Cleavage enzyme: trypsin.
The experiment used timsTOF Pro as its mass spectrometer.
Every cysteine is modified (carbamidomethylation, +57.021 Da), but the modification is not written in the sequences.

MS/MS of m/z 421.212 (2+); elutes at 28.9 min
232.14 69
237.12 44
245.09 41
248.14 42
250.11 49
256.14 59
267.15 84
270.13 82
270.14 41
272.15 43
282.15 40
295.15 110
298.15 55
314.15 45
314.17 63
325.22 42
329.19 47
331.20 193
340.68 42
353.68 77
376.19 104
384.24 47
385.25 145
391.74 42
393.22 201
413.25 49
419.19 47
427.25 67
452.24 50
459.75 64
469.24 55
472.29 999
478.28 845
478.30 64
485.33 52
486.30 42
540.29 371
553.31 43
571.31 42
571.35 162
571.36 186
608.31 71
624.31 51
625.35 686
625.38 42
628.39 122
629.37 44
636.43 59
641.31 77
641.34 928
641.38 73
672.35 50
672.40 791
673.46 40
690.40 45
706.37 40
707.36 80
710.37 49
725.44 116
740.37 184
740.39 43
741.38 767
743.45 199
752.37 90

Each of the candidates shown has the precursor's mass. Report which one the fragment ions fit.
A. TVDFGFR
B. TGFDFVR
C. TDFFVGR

C. Compare the matched b and y ions: 2 for A, 1 for B and 5 for C.

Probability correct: 0.99
Fragment annotation: y2 (232.14), y3-NH3 (314.17), y3 (331.20), y4 (478.28), y5-NH3 (608.31), y5 (625.35), y6 (740.37)